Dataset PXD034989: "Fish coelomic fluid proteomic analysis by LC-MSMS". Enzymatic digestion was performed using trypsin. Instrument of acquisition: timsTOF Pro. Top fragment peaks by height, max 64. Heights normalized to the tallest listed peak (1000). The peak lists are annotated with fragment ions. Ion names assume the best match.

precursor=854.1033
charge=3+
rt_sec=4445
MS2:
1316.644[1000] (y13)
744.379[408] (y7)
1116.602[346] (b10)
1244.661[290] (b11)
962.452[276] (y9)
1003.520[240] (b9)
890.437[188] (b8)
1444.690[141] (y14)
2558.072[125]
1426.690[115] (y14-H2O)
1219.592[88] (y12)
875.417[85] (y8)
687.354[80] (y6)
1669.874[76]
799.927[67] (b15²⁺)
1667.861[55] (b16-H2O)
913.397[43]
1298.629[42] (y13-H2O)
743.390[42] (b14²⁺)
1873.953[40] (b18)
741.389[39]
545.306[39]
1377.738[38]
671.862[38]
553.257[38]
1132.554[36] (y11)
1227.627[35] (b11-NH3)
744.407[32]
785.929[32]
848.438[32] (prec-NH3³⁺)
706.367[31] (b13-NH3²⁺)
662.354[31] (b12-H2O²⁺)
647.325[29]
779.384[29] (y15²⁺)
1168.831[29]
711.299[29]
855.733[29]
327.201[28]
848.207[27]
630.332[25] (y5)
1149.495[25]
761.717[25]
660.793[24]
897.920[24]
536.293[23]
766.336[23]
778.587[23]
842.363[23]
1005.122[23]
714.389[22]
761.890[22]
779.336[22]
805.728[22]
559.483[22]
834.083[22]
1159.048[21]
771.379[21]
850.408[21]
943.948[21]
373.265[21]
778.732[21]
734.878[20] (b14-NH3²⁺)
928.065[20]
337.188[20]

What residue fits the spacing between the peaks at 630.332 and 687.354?
The spacing comes out at 57.022. That corresponds to glycine (G), residue mass 57.021.

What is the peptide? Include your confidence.
KDLFSNGQLIQPSGLSMGGC(cam)PVVR (almost certain, 99%)

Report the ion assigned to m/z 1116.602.
m/z: 1116.602 | Ion: b10 | Description: the first 10 residues (KDLFSNGQLI), charge 1+

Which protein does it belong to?
Zona pellucida sperm-binding protein 3 (LOC109052488, A0A9Q9YZS2, Cyprinus carpio), residues 134 to 157 (not unique: other genes encoding it, 7).